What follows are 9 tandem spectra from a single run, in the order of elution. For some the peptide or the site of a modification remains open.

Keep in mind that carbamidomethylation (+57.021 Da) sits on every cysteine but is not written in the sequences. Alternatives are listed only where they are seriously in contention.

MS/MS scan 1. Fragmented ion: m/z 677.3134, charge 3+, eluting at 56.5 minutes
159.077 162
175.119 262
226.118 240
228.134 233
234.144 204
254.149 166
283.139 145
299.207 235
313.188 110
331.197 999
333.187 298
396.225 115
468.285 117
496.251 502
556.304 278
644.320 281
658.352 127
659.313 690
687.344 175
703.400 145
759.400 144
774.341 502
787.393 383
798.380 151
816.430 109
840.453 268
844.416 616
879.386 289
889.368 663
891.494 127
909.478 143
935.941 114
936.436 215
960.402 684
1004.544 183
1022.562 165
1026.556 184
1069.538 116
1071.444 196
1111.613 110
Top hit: GTITREEGPQADDYYASR as its M+1 isotope (99%)
Modifications: none
Precursor neutral mass: 2028.918 Da (M+1 peak)
Explained peaks:
mz,ion
175.119,y1
333.187,y3
496.251,y4
659.313,y5
774.341,y6
889.368,y7
960.402,y8
879.386,y15^2+
159.077,b2
658.352,b6
787.393,b7
844.416,b8
1071.444,y9-17
254.149,b3-18
759.400,a7
226.118,int(PQ)
283.139,int(GPQ)

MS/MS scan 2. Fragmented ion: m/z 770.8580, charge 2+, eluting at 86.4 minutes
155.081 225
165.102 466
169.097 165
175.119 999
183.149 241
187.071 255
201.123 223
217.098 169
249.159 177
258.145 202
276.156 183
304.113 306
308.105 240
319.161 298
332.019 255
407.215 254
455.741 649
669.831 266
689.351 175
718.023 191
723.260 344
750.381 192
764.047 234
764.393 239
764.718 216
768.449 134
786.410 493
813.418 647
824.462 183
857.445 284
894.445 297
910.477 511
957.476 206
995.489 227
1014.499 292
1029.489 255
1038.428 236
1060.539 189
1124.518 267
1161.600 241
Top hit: SDTLEQAAAELNEK + a sodium ion in place of a proton (+21.982 Da) (site open) (40%)
Precursor neutral mass: 1539.701 Da
Explained peaks:
mz,ion
276.156,y2
995.489,y9
1124.518,y10
669.831,y12^2+
304.113,b3
1038.428,b10
258.145,y2-18

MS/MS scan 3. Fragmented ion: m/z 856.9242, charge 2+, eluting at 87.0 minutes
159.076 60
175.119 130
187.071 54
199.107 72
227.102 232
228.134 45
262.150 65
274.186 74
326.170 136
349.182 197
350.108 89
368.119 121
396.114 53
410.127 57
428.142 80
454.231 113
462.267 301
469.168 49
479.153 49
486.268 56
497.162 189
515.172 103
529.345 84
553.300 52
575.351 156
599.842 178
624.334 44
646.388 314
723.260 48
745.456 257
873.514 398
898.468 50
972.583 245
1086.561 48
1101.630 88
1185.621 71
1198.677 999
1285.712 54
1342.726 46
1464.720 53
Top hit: D[Dehydrated]GDTGSPEVQVAILSSR (40%); or DGD[Dehydrated]TGSPEVQVAILSSR (40%); or DGDT[Dehydrated]GSPEVQVAILSSR (10%)
Positional isomers that this scan does not fully resolve.
Precursor neutral mass: 1711.834 Da
Explained peaks for the first candidate:
mz,ion
175.119,y1
262.150,y2
349.182,y3
462.267,y4
575.351,y5
646.388,y6
745.456,y7
873.514,y8
972.583,y9
1101.630,y10
1198.677,y11
599.842,y11^2+
1285.712,y12
1342.726,y13
428.142,b5
515.172,b6
410.127,b5-18
497.162,b6-18
723.260,b8-18
159.076,int(TG)
199.107,int(PE-28)
227.102,int(PE)
228.134,int(VQ)
326.170,int(PEV)
454.231,int(PEVQ)
553.300,int(PEVQV)
624.334,int(PEVQVA)

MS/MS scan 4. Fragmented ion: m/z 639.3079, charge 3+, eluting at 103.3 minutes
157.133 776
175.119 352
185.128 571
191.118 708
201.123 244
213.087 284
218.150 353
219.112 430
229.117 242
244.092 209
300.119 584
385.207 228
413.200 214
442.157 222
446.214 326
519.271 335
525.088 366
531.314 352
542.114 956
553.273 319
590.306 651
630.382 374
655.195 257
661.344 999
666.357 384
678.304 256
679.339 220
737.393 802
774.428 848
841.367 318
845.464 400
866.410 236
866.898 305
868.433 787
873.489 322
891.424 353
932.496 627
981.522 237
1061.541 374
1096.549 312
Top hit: ALAGDLDYLAPDGSAMSVK and a sodium ion in place of a proton (+21.982 Da), position not fixed by the fragments (40%)
Precursor neutral mass: 1914.902 Da
Explained peaks:
mz,ion
679.339,y7
891.424,y9
446.214,y9^2+
185.128,b2
678.304,b7
841.367,b8
157.133,a2
244.092,int(AGD)

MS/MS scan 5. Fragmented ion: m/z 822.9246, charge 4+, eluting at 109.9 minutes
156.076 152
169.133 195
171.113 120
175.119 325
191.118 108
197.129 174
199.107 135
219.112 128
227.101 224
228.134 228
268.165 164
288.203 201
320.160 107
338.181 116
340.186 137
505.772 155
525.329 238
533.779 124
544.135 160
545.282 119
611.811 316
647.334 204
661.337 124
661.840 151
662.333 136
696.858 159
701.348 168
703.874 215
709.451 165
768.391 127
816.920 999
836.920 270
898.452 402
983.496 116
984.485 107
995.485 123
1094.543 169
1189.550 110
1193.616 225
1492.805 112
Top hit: LGSAELTAHDVVQAVYPELAPDEGDAIPPRR as its M+2 isotope (99%)
Modifications: none
Precursor neutral mass: 3287.669 Da (M+2 peak)
Explained peaks:
mz,ion
175.119,y1
525.329,y4
709.451,y6
505.772,y9^2+
611.811,y11^2+
647.334,y12^2+
703.874,y13^2+
768.391,y14^2+
816.920,y15^2+
898.452,y16^2+
983.496,y18^2+
171.113,b2
995.485,b10
1094.543,b11
1193.616,b12
661.337,b13^2+
696.858,b14^2+
199.107,int(PE-28)
227.101,int(PE)
228.134,int(VQ)
340.186,int(PEL)
661.840,b13^2+ isotope

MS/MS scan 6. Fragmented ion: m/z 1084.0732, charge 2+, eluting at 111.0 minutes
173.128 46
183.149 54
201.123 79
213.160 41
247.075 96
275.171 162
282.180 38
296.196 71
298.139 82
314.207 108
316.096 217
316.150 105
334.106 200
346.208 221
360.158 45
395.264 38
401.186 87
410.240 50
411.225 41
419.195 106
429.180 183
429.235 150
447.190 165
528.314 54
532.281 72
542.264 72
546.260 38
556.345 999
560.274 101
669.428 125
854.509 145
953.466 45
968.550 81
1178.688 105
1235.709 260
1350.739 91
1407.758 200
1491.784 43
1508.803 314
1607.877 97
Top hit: MDSILVTGN[Deamidated]GPLNGQIPIAGAK (99%)
Modifications: deamidation on N9
Precursor neutral mass: 2166.132 Da
Explained peaks:
mz,ion
275.171,y3
346.208,y4
556.345,y6
669.428,y7
854.509,y9
968.550,y10
1178.688,y12
1235.709,y13
1350.739,y14
1407.758,y15
1508.803,y16
1607.877,y17
247.075,b2
334.106,b3
447.190,b4
560.274,b5
201.123,y2-17
1491.784,y16-17
316.096,b3-18
429.180,b4-18
542.264,b5-18
419.195,a4
532.281,a5
213.160,int(LV)
282.180,int(PIA)
296.196,int(SIL-18)
298.139,int(DSI-18)
314.207,int(SIL)
316.150,int(DSI)
395.264,int(IPIA)
410.240,int(PIAGA)
429.235,int(DSIL)

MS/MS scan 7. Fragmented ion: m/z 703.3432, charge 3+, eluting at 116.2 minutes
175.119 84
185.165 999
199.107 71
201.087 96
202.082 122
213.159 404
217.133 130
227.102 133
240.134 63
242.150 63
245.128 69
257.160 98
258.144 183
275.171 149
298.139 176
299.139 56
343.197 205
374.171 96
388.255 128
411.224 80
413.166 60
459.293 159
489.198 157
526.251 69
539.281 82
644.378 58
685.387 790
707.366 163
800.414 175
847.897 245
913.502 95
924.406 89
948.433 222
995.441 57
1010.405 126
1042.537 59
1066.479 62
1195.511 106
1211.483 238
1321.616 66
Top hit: LVSNPFEDAAELDPEALQK with a sodium ion in place of a proton (+21.982 Da); the site is not settled (90%)
Precursor neutral mass: 2107.008 Da
Explained peaks:
mz,ion
275.171,y2
388.255,y3
459.293,y4
685.387,y6
343.197,y6^2+
800.414,y7
913.502,y8
1042.537,y9
1321.616,y12
847.897,y15^2+
948.433,y17^2+
213.159,b2
924.406,b8
995.441,b9
1066.479,b10
257.160,y2-18
258.144,y2-17
185.165,a2
199.107,int(PE-28)
201.087,int(AE)
202.082,int(SN)
217.133,int(PF-28)
227.102,int(PE)
242.150,int(LQ)
245.128,int(PF)
298.139,int(PEA)
374.171,int(PFE)
411.224,int(PEAL)
413.166,int(DPEA)
539.281,int(PEALQ)

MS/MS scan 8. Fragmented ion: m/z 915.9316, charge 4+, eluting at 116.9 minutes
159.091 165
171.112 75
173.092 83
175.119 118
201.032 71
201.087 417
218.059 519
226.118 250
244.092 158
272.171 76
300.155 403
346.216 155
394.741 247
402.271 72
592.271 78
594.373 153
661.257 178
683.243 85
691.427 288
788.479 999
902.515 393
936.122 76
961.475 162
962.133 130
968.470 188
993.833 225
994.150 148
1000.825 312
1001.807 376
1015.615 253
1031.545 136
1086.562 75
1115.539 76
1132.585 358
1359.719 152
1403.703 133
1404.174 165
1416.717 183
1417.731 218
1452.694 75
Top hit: GCVDQTPPPQGDGCAEAQEWVNNILNPPPPKPR + a sodium ion in place of a proton (+21.982 Da) (site open) (40%)
Precursor neutral mass: 3659.697 Da
Explained peaks:
mz,ion
175.119,y1
272.171,y2
594.373,y5
691.427,y6
346.216,y6^2+
788.479,y7
394.741,y7^2+
902.515,y8
1015.615,y9
936.122,y25^3+
968.470,y26^3+
1000.825,y27^3+
1115.539,y30^3+
218.059,b2
661.257,b6
173.092,int(AE-28)
201.087,int(AE)
226.118,int(PQ)
244.092,int(DQ)
159.091,imm. W

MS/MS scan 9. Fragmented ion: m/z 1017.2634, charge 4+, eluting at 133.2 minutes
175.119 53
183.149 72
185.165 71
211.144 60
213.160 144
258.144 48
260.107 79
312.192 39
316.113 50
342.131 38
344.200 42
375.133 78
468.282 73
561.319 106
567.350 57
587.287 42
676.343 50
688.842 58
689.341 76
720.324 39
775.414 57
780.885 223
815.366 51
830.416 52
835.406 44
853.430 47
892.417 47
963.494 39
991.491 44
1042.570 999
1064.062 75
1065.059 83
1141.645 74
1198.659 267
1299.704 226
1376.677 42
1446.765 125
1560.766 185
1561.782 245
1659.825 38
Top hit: GEEIEPVVTWGTSPEDVLPITGVVPSPEDFTGGKVEAAR as its M+1 isotope (60%)
Precursor neutral mass: 4065.024 Da (M+1 peak)
Explained peaks:
mz,ion
175.119,y1
1376.677,y13
688.842,y13^2+
1560.766,y15
780.885,y15^2+
1659.825,y16
830.416,y16^2+
1064.062,y21^2+
316.113,b3
853.430,b8
258.144,int(TGV)
312.192,int(PIT)
342.131,int(PED)
468.282,int(PITGV)
567.350,int(PITGVV)
689.341,y13^2+ isotope
1561.782,y15 isotope

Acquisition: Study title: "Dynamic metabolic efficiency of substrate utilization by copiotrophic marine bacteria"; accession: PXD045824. Species listed for the study: Alteromonas macleodii and Ruegeria pomeroyi DSS-3. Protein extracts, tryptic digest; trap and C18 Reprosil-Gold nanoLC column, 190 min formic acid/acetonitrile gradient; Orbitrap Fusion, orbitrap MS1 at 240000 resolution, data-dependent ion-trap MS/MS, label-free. Recorded for this sample: strain: DSS-3; material: cells; medium: acetate. The protein sample was treated with trypsin for digestion. Instrument = Orbitrap Fusion.